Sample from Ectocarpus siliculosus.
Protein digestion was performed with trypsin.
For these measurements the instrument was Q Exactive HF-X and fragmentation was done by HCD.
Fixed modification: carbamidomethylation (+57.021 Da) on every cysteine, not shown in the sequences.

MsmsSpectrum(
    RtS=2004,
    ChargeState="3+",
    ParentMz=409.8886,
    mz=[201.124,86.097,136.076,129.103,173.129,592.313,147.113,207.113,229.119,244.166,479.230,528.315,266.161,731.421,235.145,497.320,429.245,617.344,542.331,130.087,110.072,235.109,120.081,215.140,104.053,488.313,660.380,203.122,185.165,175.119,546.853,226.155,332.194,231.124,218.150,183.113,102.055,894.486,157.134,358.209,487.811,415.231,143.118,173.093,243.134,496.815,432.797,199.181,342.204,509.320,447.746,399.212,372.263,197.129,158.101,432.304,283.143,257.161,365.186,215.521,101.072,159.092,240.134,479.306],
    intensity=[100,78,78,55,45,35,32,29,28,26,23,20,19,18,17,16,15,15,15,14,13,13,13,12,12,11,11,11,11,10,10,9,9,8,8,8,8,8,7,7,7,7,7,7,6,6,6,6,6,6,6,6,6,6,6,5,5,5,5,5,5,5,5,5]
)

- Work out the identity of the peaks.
  147.113 -> y1, 244.166 -> y2, 497.320 -> y4, 660.380 -> y5, 731.421 -> y6, 894.486 -> y7, 447.746 -> y7²⁺, 129.103 -> y1-H2O, 130.087 -> y1-NH3, 226.155 -> y2-H2O, 479.306 -> y4-H2O, 479.230 -> b4-H2O, 235.145 -> a2, 136.076 -> imm Y

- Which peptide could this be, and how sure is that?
  VYAYAYRPPK, very high

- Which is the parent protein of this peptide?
  GTP:AMP phosphotransferase, mitochondrial (Esi_0091_0096, D7G8S6), residues 168 to 177.